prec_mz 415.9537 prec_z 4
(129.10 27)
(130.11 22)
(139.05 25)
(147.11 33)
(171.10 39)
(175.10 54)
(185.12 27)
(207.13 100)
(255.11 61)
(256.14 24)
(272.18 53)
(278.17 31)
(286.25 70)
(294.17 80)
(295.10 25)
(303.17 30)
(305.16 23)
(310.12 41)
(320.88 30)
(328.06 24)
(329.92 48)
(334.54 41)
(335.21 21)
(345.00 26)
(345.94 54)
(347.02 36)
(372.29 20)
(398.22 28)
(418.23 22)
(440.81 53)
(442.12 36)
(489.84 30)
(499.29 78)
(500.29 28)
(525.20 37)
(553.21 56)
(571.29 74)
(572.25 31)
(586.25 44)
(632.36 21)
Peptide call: RHPPT[Phospho]PPDPSGGLPR
Match confidence: firm, 98%
Modified residues: phosphorylation on T5 | Bonds covered: 7 of 14 | From protein: Gamma-aminobutyric acid type B receptor subunit 1 (Gabbr1, Q9WV18) | Location: 925-939 | Taxon: Mus musculus | Neutral mass: 1659.786 Da | Residues whose order the peaks leave open: R1-H2, P3-D8, G12-L13
Peak identities:
129.10 → a1
175.10 → y1
272.18 → y2
286.25 → b5-H3PO4²⁺
294.17 → b2
440.81 → b8-H3PO4²⁺
442.12 → y4
489.84 → b8²⁺
499.29 → y5
500.29 → y5+i
571.29 → b5-H3PO4
572.25 → b5-H3PO4+i
586.25 → y6

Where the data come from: Sampled organism(s): Mus musculus. Acquisition was done on Orbitrap Fusion Lumos. Low-resolution MS/MS; allow 0.5 m/z on fragment masses.